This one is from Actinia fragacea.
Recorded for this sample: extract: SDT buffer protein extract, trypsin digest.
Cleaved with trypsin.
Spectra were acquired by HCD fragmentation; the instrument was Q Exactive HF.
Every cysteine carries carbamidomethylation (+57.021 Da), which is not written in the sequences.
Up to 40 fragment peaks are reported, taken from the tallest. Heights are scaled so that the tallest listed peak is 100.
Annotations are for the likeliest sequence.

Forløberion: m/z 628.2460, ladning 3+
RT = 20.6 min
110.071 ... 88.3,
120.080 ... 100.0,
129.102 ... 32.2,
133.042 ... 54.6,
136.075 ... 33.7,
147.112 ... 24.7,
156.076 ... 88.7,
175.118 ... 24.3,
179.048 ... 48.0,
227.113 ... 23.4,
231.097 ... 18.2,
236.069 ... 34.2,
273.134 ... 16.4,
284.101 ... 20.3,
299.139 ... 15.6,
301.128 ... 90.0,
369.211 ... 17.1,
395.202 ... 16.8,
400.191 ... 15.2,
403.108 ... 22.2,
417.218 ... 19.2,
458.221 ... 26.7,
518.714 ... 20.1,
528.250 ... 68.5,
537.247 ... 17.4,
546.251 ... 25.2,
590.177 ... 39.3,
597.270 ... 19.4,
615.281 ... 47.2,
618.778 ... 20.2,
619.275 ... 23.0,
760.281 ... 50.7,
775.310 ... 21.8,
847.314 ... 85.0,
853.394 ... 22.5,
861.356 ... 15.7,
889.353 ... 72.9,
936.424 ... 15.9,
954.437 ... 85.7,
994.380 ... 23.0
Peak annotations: 179.048: y1 +C; 236.069: y2 +G; 590.177: y5 +HGC; 760.281: y7 +GL; 847.314: y8 +S; 994.380: y9 +F; 400.191: b4; 528.250: b5 +Q; 615.281: b6 +S; 775.310: b7 +C; 889.353: b8 +N; 518.714: b9++ +F; 597.270: b6-H2O; 299.139: b6-H2O++; 861.356: a8; 395.202: int. SGLH; 110.071: immonium H; 120.080: immonium F; 133.042: immonium C(cam)
Hits:
  RGEGQSCNFSGLHGCGC, 99%
Mods: only the fixed ones
Elemental formula: C72H111N27O27S3
Theoretical neutral mass: 1881.7305 Da
Error: -7.6 ppm
Bonds covered: 10 of 16
Measured neutral mass: 1881.716 Da
Order not fixed by the main ion series: R1-G4, G11-L12, H13-C15